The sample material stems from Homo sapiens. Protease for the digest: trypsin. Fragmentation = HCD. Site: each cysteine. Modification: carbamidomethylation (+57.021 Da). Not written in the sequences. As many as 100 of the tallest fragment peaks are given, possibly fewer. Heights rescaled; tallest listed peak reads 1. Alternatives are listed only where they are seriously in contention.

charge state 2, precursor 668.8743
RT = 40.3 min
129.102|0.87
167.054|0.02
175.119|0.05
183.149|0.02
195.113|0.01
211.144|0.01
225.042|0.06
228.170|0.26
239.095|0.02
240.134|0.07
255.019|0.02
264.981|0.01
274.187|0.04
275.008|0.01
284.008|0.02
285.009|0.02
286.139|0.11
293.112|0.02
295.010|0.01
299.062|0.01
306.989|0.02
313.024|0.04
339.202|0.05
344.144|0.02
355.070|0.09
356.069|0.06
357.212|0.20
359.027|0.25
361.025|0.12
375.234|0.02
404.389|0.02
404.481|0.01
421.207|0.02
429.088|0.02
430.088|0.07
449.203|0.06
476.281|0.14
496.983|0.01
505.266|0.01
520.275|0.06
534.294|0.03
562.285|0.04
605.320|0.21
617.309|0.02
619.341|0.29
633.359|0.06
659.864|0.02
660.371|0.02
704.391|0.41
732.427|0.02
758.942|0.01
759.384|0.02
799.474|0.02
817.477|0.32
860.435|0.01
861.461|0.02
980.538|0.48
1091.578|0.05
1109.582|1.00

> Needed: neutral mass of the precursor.
1335.734 Da. Working: subtract the proton mass 1.00728 from the m/z, then multiply by 2.

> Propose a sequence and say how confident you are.
VKEYLVETSLR - near certain, 99%

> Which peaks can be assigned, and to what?
y1+	175.12
y3+	375.23
y4+	476.28
y5+	605.32
y6+	704.39
y7+	817.48
y8+	980.54
y9+	1109.58
y10++	619.34
b2+	228.17
b3+	357.21
b4+	520.28
b5+	633.36
b6+	732.43
b7+	861.46
y9-H2O+	1091.58
b2-NH3+	211.14
b3-H2O+	339.20
precursor-H2O++	659.86
internal-EY	293.11
internal-KEY	421.21
internal-EYLV	505.27
internal-KEYL	534.29
precursor-H2O++ 13C	660.37

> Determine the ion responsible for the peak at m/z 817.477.
It is y7+ at m/z 817.477: the last 7 residues (LVETSLR), charge 1+.

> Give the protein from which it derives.
Mesoderm induction early response protein 3 (MIER3, Q7Z3K6), residues 218 to 228.

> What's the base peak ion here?
At m/z 1109.582 the ion is y9+, which denotes the last 9 residues (EYLVETSLR), charge 1+.

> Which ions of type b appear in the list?
b2, b3, b4, b5, b6 and b7.